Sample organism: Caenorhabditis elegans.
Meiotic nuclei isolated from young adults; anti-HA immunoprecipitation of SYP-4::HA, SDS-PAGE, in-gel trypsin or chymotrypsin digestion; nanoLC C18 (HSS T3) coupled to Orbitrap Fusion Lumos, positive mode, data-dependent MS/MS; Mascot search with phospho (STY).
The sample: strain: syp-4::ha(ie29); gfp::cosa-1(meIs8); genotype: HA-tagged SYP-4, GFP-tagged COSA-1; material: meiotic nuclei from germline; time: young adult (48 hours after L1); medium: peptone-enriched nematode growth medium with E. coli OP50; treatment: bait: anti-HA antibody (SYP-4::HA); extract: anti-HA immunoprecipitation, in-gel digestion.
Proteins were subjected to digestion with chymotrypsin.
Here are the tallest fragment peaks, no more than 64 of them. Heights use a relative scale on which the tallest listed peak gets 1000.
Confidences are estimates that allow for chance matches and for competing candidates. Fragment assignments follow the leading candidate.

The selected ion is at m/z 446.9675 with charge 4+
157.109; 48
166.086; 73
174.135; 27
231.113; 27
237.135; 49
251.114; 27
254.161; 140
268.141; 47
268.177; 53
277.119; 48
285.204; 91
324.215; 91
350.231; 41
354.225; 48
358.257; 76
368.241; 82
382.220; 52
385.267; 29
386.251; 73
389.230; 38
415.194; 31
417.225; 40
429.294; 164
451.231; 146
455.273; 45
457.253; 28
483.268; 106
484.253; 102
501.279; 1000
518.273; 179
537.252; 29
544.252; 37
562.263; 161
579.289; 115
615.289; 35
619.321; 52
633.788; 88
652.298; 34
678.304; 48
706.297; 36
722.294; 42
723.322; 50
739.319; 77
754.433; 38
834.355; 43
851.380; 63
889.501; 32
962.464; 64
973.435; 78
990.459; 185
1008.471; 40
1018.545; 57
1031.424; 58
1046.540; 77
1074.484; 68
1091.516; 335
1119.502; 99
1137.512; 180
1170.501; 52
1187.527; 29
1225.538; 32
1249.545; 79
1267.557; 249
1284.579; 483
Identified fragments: y1 166.086, int. PR 254.161, b2-NH3 268.177, y2-H2O 277.119, b2 285.204, a3 358.257, b3-H2O 368.241, b3 386.251, int. PRY 417.225, y3 451.231, b4-H2O 483.268, b4-NH3 484.253, b4 501.279, y4-NH3 562.263, y4 579.289, y9-H2O^2+ 633.788, int. PRYEC[Carbamidomethyl] 706.297, y5-NH3 722.294, y5 739.319, b6 754.433, int. PRYEC[Carbamidomethyl]Q 834.355, a8 1018.545, y7 1031.424, b8 1046.540, y8-NH3 1170.501, y8 1187.527, y9-NH3 1267.557, y9 1284.579
Candidate sequences:
- RKTDPRYEC[Carbamidomethyl]QREF - confident, 99%
Modifications: carbamidomethylation on C9
Monoisotopic mass: 1783.8424 Da
Precursor error: -0.8 ppm
Matched intensity: 59%
Cleavages seen: 9 of 12
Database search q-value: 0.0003
Protein match: Probable citrate synthase, mitochondrial (cts-1, P34575)
Taxon: Caenorhabditis elegans
Residues the ladder does not order: R1-K2, Y7-E8, R11-E12